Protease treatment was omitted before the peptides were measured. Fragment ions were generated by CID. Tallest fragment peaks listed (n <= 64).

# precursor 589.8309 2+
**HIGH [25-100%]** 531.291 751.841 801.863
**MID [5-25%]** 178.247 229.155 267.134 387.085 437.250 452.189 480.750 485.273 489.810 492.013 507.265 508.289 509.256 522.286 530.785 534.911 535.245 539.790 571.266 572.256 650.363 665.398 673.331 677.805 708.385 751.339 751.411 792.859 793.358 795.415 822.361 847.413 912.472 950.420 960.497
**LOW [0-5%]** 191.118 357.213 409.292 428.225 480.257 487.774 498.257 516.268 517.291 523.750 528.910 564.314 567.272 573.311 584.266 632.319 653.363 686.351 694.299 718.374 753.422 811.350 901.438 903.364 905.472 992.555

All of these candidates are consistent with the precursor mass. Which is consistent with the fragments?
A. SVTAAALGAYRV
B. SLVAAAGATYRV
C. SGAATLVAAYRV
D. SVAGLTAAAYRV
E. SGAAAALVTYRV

SVAGLTAAAYRV (D). b and y ions matched: 5 for A, 3 for B, 4 for C, 7 for D and 3 for E.

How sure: confident
Matched peaks:
ion	m/z
y3	437.250
y10-H2O(2+)	487.774
y4	508.289
b11-H2O(2+)	522.286
b11(2+)	531.291
y6	650.363
b8-H2O	653.363
y7	751.411
b10	905.472
y10	992.555